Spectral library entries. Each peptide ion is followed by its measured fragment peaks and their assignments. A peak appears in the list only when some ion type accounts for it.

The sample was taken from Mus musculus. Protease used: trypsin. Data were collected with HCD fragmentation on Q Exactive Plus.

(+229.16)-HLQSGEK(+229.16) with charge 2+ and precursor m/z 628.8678
110.071, 18 <immonium H>; 230.169, 100 <tag ion>; 339.232, 13 <a1>; 348.205, 4 <b4^2>; 367.227, 34 <b1>;
376.274, 20 <y1>; 452.316, 4 <a2>; 480.311, 11 <b2>; 562.338, 8 <y3>; 590.364, 8 <b3-H2O>;
608.372, 8 <b3>; 649.367, 16 <y4>; 667.404, 2 <a4>; 695.401, 5 <b4>; 759.417, 2 <y5-H2O>;
760.401, 4 <y5-NH3>; 777.429, 10 <y5>; 881.457, 4 <b6>; 890.509, 15 <y6>
Confidence: near certain

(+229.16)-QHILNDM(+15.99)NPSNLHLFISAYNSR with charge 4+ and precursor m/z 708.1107
110.072, 84 <immonium H>; 120.082, 29 <immonium F>; 136.076, 22 <immonium Y>; 175.118, 28 <y1>; 212.102, 6 <internal NP>;
223.154, 7 <internal HI-CO>; 230.169, 78 <tag ion>; 248.147, 23 <b2^2>; 251.149, 12 <internal HI>; 281.123, 6 <internal NPS-H2O>;
299.134, 11 <internal NPS>; 304.688, 26 <b3^2>; 330.232, 8 <a1>; 358.227, 32 <b1>; 361.231, 7 <b4^2>;
418.251, 8 <b5^2>; 467.291, 17 <a2>; 475.765, 21 <b6^2>; 495.286, 100 <b2>; 549.279, 12 <b7^2>;
606.303, 9 <b8^2>; 608.370, 24 <b3>; 610.293, 7 <y5>; 697.324, 29 <y6>; 721.455, 10 <b4>;
809.917, 9 <y14^2>; 810.411, 28 <y7>; 957.475, 41 <y8>; 1070.559, 24 <y9>; 1207.618, 10 <y10>
Confidence: near certain

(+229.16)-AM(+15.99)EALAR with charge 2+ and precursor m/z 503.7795
112.087, 2 <immonium R-NH3>; 158.092, 6 <y1-NH3>; 175.118, 26 <y1>; 229.129, 6 <y2-NH3>; 230.169, 23 <tag ion>;
246.155, 2 <y2>; 273.212, 5 <a1>; 301.207, 4 <b1>; 342.213, 1 <y3-NH3>; 384.243, 2 <b2-CH4SO>;
430.276, 6 <y4>; 471.781, 100 <precursor-CH4SO^2>; 513.286, 8 <b3-CH4SO>; 559.314, 3 <y5>; 577.284, 3 <b3>;
584.322, 12 <b4-CH4SO>; 642.354, 3 <y6-CH4SO>; 648.321, 3 <b4>; 697.406, 8 <b5-CH4SO>
Confidence: near certain

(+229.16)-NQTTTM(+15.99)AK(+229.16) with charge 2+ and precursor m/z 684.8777
230.169, 32 <tag ion>; 316.217, 5 <a1>; 344.212, 10 <b1>; 376.274, 9 <y1>; 444.276, 4 <a2>;
447.311, 6 <y2>; 472.270, 7 <b2>; 530.348, 5 <y3-CH4SO>; 545.323, 2 <a3>; 573.318, 5 <b3>;
652.880, 100 <precursor-CH4SO^2>; 674.365, 4 <b4>; 732.442, 4 <y5-CH4SO>; 747.416, 2 <a5>; 775.411, 3 <b5>;
833.491, 3 <y6-CH4SO>; 858.446, 3 <b6-CH4SO>; 929.482, 2 <b7-CH4SO>; 961.545, 2 <y7-CH4SO>
Confidence: near certain